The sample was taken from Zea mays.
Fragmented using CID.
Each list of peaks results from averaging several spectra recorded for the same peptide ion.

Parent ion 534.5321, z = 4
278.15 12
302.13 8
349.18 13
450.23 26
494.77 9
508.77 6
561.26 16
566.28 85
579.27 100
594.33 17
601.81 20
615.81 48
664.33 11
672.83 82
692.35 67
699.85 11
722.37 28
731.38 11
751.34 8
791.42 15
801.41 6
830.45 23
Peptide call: KTNLHHVWDVNVIETAMK
Conf.: secure, 99%
Molecular formula: C95H151N27O27S; Monoisotopic mass: 2134.0993 Da; Matched intensity: 91%; Backbone bonds with an ion: 12 of 17; Residues whose order the peaks leave open: K1-H5, M17-K18
Annotation:
579.27  y5
566.28  b9²⁺
672.83  b11²⁺
692.35  y6
615.81  b10²⁺
722.37  b12²⁺
450.23  y4
830.45  b7
594.33  b5
561.26  y5-H2O
791.42  y7
349.18  y3
278.15  y2
664.33  b11-NH3²⁺
731.38  b6
302.13  int(ETA)
508.77  b8²⁺